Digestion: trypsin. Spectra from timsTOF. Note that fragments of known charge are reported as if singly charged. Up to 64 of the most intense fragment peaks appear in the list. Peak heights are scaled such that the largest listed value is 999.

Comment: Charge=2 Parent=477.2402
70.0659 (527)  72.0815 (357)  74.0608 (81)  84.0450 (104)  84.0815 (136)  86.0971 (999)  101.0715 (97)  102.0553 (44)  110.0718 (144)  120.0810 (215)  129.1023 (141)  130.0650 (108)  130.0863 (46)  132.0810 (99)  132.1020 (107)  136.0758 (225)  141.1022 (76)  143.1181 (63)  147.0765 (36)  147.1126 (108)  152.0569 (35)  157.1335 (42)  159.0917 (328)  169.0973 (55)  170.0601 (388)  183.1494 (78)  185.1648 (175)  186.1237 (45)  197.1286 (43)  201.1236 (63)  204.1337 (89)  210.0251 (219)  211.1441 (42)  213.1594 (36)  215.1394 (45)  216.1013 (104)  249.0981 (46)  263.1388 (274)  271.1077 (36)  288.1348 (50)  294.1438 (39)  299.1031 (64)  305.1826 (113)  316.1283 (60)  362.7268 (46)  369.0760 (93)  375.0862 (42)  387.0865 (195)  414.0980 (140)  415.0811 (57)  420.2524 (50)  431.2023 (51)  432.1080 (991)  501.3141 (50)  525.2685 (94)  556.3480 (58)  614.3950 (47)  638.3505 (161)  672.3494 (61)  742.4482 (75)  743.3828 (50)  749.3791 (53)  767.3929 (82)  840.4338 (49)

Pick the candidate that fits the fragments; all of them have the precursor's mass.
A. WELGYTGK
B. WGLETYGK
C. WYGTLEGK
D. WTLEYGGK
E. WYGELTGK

WELGYTGK, option A.

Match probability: 0.99
Assigned peaks: immonium T 74.0608, immonium E-H2O 84.0450, immonium K-NH3 84.0815, immonium L/I 86.0971, immonium E 102.0553, y1-H2O 129.1023, y1-NH3 130.0863, immonium Y 136.0758, y1 147.1126, immonium W 159.0917, y2-H2O 186.1237, y2 204.1337, y5^2 263.1388, a2 288.1348, y3 305.1826, b2 316.1283, y5 525.2685, y6 638.3505, y7-H2O 749.3791, y7 767.3929